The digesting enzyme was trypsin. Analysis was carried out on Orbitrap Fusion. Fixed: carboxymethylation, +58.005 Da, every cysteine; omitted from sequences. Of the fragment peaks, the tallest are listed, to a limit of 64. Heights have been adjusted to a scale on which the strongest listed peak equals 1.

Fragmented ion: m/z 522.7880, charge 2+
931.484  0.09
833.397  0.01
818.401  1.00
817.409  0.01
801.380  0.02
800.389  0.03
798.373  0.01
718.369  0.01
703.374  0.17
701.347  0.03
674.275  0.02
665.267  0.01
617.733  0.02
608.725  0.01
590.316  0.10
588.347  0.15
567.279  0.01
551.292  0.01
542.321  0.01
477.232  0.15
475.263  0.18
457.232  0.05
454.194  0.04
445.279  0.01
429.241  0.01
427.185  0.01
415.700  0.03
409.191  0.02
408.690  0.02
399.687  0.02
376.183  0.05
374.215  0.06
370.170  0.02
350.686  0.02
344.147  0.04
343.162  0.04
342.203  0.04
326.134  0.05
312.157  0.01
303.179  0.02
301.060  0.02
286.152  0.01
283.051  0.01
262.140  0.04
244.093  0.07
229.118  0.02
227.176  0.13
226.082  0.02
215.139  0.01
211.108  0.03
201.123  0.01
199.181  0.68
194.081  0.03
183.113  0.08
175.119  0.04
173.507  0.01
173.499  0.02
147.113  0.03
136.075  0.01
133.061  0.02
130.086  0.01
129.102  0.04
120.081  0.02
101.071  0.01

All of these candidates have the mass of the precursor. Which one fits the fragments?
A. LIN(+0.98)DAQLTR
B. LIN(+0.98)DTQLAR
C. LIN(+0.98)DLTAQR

C fits best.

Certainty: 99%
Annotation:
y7: 818.401
a2: 199.181
y4: 475.263
y6: 703.374
y5: 588.347
b2: 227.176
y8: 931.484
y3: 374.215
b4: 457.232
int IN(+0.98)D: 344.147
b3: 342.203
y1: 175.119
y7-H2O: 800.389
y7-NH3: 801.380
int IN(+0.98): 229.118
y2: 303.179
int LT: 215.139
int IN(+0.98)-CO: 201.123
imm(Q): 101.071
y2-NH3: 286.152